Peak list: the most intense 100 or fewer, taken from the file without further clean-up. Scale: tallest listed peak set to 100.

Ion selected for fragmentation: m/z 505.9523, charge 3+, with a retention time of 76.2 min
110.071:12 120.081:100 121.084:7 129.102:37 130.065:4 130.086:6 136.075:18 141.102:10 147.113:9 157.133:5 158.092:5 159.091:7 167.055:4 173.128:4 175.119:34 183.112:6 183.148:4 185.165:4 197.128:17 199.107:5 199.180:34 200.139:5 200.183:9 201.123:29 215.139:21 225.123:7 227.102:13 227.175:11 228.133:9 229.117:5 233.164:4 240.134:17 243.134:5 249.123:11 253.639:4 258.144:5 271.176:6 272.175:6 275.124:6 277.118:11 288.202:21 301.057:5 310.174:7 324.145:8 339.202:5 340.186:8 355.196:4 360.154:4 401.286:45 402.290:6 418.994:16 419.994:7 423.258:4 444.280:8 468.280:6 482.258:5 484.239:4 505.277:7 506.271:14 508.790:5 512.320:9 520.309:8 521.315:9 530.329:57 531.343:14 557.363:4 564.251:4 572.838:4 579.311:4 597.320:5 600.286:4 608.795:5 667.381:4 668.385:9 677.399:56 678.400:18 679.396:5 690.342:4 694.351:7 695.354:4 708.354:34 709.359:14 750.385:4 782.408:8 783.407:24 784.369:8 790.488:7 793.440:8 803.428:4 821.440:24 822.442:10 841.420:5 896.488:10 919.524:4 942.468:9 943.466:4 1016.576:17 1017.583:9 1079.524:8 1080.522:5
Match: ELEKPEIFELIR [high, 99%]
Error: +0.4 ppm; Intensity explained: 59%; Backbone bonds with an ion: 10 of 11; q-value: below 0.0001; Order not shown by the fragments: E1-L2
Peak labels:
120.08 → immonium F
121.08 → immonium F M+1
158.09 → y1-NH3
175.12 → y1
199.11 → int. PE-CO
199.18 → int. LI-CO
200.18 → int. LI-CO M+1
215.14 → a2
225.12 → b2-H2O
227.10 → int. PE
227.18 → int. LI
240.13 → int. EK-H2O
243.13 → b2
249.12 → int. FE-CO
258.14 → int. EK
271.18 → y2-NH3
277.12 → int. FE
288.20 → y2
339.20 → y5 2+
340.19 → int. PEI
355.20 → int. EKP
401.29 → y3
402.29 → y3 M+1
468.28 → int. LEKP
482.26 → b4-H2O
484.24 → int. EKPE
508.79 → y8 2+
512.32 → y4-H2O
530.33 → y4
572.84 → y9 2+
579.31 → b5-H2O
597.32 → b5
677.40 → y5
678.40 → y5 M+1
708.35 → b6-H2O
709.36 → b6-H2O M+1
790.49 → y6
821.44 → b7-H2O
822.44 → b7-H2O M+1
919.52 → y7
1016.58 → y8
1017.58 → y8 M+1

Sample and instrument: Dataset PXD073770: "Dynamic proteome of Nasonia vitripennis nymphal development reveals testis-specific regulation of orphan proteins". Species: Nasonia vitripennis. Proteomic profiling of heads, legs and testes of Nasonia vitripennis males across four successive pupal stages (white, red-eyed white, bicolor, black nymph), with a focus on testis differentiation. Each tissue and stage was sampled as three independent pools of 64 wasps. Protease used: trypsin. What were the spectra measured on? Q Exactive HF.